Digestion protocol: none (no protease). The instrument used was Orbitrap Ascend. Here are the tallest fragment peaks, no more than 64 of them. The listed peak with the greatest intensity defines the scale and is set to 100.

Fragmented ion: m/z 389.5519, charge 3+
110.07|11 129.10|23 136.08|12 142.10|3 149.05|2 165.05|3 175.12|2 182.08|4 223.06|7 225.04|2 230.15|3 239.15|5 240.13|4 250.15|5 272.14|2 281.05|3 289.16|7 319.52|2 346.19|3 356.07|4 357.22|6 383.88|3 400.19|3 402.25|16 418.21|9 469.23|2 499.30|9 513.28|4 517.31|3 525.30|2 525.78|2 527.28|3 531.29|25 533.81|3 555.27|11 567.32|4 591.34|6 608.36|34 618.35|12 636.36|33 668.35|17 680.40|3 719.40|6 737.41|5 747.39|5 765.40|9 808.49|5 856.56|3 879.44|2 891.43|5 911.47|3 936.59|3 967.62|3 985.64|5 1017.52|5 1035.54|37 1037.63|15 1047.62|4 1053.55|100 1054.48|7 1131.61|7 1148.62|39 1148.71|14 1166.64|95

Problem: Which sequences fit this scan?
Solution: VRKDHENRL
Confidence: 99%
Alternatives: none found

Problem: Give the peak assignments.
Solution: imm. H (110.07); b2-NH3 (239.15); b4 2+ (250.15); precursor-NH3 3+ (383.88); ENR internal (400.19); y3 (402.25); b4 (499.30); y4-H2O (513.28); y8-NH3 2+ (525.78); y4 (531.29); a5 (608.36); b5-H2O (618.35); b5 (636.36); y5 (668.35); a6 (737.41); b6-H2O (747.39); b6 (765.40); b7 (879.44); y7 (911.47); b8 (1035.54); precursor (1166.64)
Another precursor seems to contribute: KTKKIKEKY (3+), giving y1 (182.08); b2 (230.15); y4 (567.32); y5 (680.40); y6 (808.49); b7 (856.56); y7 (936.59); y8 (1037.63)